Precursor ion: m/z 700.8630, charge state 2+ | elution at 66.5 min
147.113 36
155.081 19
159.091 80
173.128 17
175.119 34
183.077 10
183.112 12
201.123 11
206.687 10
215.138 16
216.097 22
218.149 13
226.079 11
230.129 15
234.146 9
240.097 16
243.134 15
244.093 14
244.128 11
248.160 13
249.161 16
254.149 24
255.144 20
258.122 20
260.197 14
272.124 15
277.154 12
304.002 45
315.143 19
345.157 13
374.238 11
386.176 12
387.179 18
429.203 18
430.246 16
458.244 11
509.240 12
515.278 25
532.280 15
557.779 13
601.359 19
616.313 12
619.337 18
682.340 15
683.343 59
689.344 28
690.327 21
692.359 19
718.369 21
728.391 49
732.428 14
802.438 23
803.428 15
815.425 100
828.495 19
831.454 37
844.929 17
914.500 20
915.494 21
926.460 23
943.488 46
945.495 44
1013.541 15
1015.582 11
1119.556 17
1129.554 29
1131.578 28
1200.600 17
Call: ISAWQSPVLEDR 0.99
Modified residues: none | Chemical formula: C62H97N17O20 | Calculated mass: 1399.7096 Da | Error: +1.3 ppm | Backbone bonds with an ion: 7 of 11 | Taxon: Bos taurus | Precursor neutral mass: 1399.711 Da
Peak annotations: [(159.091, "imm W"), (173.128, "a2"), (175.119, "y1"), (183.112, "b2-H2O"), (201.123, "b2"), (254.149, "b3-H2O"), (345.157, "internal SAW"), (430.246, "a4"), (458.244, "b4"), (532.280, "y4"), (728.391, "y6"), (815.425, "y7"), (926.460, "y8-NH3"), (943.488, "y8"), (1129.554, "y9"), (1200.600, "y10")]
Probably co-isolated: DGVWNLQNEVTK (2+), giving y1 147.113, y2 248.160, b3 272.124, y6 718.369, y7 831.454, y8 945.495, y9 1131.578

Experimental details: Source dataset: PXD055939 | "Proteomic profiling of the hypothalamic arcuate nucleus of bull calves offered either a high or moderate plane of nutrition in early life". The origin of the sample is Bos taurus. Recorded for this sample: material: hypothalamic arcuate nucleus. Proteins were subjected to digestion with trypsin. Fragmentation by HCD; spectra measured on Q Exactive HF.